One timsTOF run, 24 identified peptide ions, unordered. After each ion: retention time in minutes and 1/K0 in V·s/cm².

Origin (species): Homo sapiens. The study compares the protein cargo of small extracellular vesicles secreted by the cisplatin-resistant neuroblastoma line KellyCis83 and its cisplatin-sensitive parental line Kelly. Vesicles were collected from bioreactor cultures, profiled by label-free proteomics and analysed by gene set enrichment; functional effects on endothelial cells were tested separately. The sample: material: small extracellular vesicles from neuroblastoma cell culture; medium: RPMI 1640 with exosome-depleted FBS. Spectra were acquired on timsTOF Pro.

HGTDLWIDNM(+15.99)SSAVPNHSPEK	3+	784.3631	23.1	0.946
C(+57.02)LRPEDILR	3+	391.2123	26.3	0.774
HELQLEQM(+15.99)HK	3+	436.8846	9.7	0.751
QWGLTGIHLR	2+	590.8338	32.6	0.926
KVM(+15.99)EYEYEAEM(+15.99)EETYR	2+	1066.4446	20.4	1.153
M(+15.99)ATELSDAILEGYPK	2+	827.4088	37.9	1.151
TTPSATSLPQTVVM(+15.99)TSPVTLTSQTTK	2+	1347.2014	38.9	1.358
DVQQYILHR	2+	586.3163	24.2	0.876
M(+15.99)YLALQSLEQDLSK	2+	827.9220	45.8	1.082
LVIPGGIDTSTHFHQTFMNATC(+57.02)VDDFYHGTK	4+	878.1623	41.2	1.052
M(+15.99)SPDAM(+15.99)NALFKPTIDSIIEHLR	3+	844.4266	49.1	1.006
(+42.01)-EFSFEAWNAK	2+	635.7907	45.9	0.934
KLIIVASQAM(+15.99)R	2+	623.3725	17.1	0.943
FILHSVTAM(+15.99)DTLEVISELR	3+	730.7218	50.0	0.917
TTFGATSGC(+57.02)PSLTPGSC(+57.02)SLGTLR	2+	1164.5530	35.8	1.228
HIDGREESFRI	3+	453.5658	18.7	0.775
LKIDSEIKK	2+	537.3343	11.9	0.885
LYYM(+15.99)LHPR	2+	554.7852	17.8	0.901
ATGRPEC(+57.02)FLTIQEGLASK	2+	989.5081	32.7	1.177
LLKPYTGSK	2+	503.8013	11.6	0.886
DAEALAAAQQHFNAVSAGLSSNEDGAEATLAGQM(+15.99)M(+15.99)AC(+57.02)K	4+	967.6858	41.0	1.198
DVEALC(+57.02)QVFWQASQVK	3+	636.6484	51.4	0.857
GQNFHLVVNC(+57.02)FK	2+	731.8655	29.0	1.013
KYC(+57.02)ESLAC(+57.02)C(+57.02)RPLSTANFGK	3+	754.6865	23.5	0.923